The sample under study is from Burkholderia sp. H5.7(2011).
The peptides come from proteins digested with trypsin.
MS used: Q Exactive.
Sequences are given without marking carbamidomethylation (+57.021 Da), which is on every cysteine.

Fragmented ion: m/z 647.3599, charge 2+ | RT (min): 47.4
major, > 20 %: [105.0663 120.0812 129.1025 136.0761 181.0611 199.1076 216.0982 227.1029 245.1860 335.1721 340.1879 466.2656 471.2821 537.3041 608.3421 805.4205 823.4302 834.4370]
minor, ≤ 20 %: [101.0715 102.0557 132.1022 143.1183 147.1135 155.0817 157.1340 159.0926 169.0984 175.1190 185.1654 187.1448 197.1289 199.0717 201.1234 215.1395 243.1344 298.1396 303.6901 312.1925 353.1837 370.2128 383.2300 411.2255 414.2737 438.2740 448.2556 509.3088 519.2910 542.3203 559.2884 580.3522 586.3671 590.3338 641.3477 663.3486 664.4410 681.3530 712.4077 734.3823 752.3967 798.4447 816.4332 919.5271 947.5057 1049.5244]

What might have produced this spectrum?
SQPGPTLAAPEIL
Estimated probability: 99%

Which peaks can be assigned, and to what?
* 101.0715 = Q immonium
* 102.0557 = E immonium
* 132.1022 = y1
* 199.0717 = b2-NH3
* 216.0982 = b2
* 245.1860 = y2
* 298.1396 = internal-APE
* 312.1925 = internal-PTL
* 340.1879 = internal-PEI
* 353.1837 = internal-PGPT
* 383.2300 = internal-PTLA
* 411.2255 = internal-APEI
* 466.2656 = internal-PGPTL
* 471.2821 = y4
* 537.3041 = internal-PGPTLA
* 542.3203 = y5
* 663.3486 = b7-H2O
* 681.3530 = b7
* 734.3823 = b8-H2O
* 752.3967 = b8
* 805.4205 = b9-H2O
* 823.4302 = b9
* 1049.5244 = b11

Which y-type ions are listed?
y1, y2, y4 and y5.

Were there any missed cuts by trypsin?
Count: 0.

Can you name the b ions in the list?
b2, b7, b8, b9 and b11.